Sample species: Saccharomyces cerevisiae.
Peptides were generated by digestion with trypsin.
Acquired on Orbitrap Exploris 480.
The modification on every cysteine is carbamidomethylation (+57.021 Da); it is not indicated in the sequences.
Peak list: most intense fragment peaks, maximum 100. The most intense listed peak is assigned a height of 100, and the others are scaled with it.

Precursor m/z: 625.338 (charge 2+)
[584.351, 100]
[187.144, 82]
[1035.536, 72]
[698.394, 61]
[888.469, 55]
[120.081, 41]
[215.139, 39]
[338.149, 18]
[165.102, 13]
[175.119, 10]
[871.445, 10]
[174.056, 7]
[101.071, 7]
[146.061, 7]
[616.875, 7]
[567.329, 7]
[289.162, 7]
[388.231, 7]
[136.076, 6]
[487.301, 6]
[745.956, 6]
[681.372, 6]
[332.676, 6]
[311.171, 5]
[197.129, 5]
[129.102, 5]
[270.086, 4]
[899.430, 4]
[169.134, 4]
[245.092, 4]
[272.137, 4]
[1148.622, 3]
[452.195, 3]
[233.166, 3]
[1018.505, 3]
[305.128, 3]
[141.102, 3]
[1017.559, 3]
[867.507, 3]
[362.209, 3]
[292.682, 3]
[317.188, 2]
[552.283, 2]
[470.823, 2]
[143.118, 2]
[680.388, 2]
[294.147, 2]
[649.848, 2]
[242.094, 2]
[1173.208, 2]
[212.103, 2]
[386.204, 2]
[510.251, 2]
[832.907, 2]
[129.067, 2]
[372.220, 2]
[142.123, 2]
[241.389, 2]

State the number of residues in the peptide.
Peptide length = 10 residues.

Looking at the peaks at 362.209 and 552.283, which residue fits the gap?
The gap comes to 190.074. The residue that fits is tryptophan (W) with oxidation to kynurenine, residue mass 190.074.

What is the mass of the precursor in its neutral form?
1248.661 Da. Working: subtract the proton mass 1.00728 from the m/z, then multiply by 2.

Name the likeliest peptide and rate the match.
TLFW(kyn)NPVVNR
Probability: 90%
Other contenders: none close

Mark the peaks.
120.08: immonium F
175.12: y1
187.14: a2
197.13: b2-H2O
212.10: int. NP
215.14: b2
272.14: y2-NH3
289.16: y2
292.68: y5²⁺
305.13: int. W(kyn)N
311.17: int. NPV
338.15: int. FW(kyn)
362.21: b3
388.23: y3
452.20: int. FW(kyn)N
487.30: y4
552.28: b4
567.33: y5-NH3
584.35: y5
681.37: y6-NH3
698.39: y6
871.45: y7-NH3
888.47: y7
1018.51: y8-NH3
1035.54: y8
1148.62: y9

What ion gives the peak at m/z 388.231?
mz=388.231; ion=y3; description=the last 3 residues (VNR), charge 1+

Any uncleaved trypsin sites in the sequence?
It has none.

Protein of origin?
Cytochrome c oxidase subunit 13, mitochondrial (COX13, P32799), residues 114 to 123.